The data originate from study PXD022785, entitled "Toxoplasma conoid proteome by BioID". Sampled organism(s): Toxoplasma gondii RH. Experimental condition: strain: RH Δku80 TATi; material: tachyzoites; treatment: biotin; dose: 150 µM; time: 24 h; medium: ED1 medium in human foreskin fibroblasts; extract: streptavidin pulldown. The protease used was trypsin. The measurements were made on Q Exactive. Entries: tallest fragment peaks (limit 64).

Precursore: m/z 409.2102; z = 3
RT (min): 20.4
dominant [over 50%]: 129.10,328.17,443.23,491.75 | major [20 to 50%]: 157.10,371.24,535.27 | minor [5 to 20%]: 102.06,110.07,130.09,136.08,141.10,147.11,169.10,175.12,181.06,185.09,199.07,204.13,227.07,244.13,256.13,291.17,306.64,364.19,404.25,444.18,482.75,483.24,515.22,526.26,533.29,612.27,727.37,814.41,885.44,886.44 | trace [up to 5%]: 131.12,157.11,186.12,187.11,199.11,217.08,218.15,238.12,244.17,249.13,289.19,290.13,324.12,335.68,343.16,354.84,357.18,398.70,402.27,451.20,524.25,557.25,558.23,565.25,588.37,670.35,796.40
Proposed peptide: GVSPASGHELSGK
ID confidence: 99%
Also possible: none close
Molecular formula: C51H84N16O19
Monoisotopic mass: 1224.6099 Da
Intensity explained: 75%
Observed mass: 1224.609 Da
Order not fixed by the main ion series: G1-V2
Explained peaks: imm E 102.06, imm H 110.07, a(2) 129.10, y(1)-NH3 130.09, internal PA-CO 141.10, y(1) 147.11, b(2) 157.10, internal PA 169.10, internal SP 185.09, y(2)-H2O 186.12, y(2)-NH3 187.11, y(2) 204.13, internal SPA-H2O 238.12, b(3) 244.13, internal SPA 256.13, y(3) 291.17, y(10) 3+ 328.17, y(6) 2+ 335.68, internal SPAS 343.16, y(11) 3+ 357.18, y(7) 2+ 364.19, y(8)-H2O 2+ 398.70, y(4) 404.25, y(9) 2+ 443.23, y(10)-H2O 2+ 482.75, y(10)-NH3 2+ 483.24, y(10) 2+ 491.75, y(11)-H2O 2+ 526.26, y(5) 533.29, y(11) 2+ 535.27, y(6) 670.35, y(7) 727.37, y(8)-H2O 796.40, y(8) 814.41, y(9) 885.44